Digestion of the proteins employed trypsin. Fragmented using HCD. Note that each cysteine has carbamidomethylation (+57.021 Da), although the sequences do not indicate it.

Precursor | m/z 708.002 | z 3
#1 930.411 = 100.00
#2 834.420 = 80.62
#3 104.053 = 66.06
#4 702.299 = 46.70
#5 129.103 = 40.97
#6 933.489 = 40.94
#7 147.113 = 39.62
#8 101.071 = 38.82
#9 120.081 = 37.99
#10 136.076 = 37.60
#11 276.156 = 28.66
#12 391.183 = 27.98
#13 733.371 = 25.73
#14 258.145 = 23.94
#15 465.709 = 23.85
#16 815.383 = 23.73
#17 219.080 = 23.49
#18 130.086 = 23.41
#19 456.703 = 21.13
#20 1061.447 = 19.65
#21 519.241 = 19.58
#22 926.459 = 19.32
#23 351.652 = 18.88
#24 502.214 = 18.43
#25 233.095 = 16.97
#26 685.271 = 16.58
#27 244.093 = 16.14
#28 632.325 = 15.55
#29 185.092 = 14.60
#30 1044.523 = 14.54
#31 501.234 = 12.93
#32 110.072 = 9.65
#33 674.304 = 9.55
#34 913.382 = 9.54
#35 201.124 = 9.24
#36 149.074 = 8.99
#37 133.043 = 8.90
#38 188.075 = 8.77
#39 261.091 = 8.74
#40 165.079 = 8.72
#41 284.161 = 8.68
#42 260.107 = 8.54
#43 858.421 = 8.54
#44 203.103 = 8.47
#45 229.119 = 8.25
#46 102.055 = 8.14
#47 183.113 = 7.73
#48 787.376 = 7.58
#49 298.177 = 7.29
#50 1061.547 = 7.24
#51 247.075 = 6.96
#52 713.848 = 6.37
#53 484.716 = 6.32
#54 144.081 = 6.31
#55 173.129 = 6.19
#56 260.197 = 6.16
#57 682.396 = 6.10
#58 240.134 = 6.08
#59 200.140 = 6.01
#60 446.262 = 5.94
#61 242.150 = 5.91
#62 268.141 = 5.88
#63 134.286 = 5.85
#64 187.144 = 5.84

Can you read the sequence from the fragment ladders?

The 3+ precursor ion, m/z 708.002, has neutral mass 2120.984 Da.

y series, read from the C-terminus, starting from water plus a proton (19.018):
y1 147.113: +128.095 = K
y2 276.156: +129.043 = E
y3 391.183: +115.027 = D
y4 519.241: +128.058 = Q
y5 632.325: +113.084 = L/I
y6 733.371: +101.046 = T
y7 834.420: +101.049 = T
y8 933.489: +99.069 = V
y9 1061.547: +128.058 = Q
From the end of the y ladder to the whole peptide (MH+): 1060.44 = a gap, not read here

b series read N-terminus first; origin at a proton (1.007):
b? 702.299: +701.292 = a gap, not read here
b? 815.383: +113.084 = L/I
b? 930.411: +115.028 = D
b? 1061.447: +131.036 = M

Combined: (701.292 Da)LDMQVTTLQDEK. These steps give only the mass of each gap. I and L are not distinguished.

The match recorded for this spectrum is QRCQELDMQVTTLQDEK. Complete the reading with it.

QRC(+57.02)QE accounts for the 701.292 gap (calc. 701.292).
Whole peptide: calculated 2120.983 Da, measured 2120.984.

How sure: 0.99
Fragment ions: b(7) = 930.411 | y(7) = 834.420 | Imm-M = 104.053 | b(5) = 702.299 | y(1)-H2O = 129.103 | y(8) = 933.489 | y(1) = 147.113 | a(1) = 101.071 | y(2) = 276.156 | y(3) = 391.183 | y(6) = 733.371 | y(2)-H2O = 258.145 | b(7)^2 = 465.709 | b(6) = 815.383 | int. DM-CO = 219.080 | y(1)-NH3 = 130.086 | b(7)-H2O^2 = 456.703 | b(8) = 1061.447 | y(4) = 519.241 | b(5)^2 = 351.652 | y(4)-NH3 = 502.214 | b(5)-NH3 = 685.271 | int. QD = 244.093 | y(5) = 632.325 | int. TT-H2O = 185.092 | y(9)-NH3 = 1044.523 | y(4)-H2O = 501.234 | a(5) = 674.304 | b(7)-NH3 = 913.382 | int. VT = 201.124 | Imm-C(cam) = 133.043 | int. MQ = 260.107 | int. TT = 203.103 | int. LD = 229.119 | Imm-E = 102.055 | int. VT-H2O = 183.113 | y(9) = 1061.547 | int. DM = 247.075 | int. VT-CO = 173.129 | int. LQ = 242.150 | b(2)-NH3 = 268.141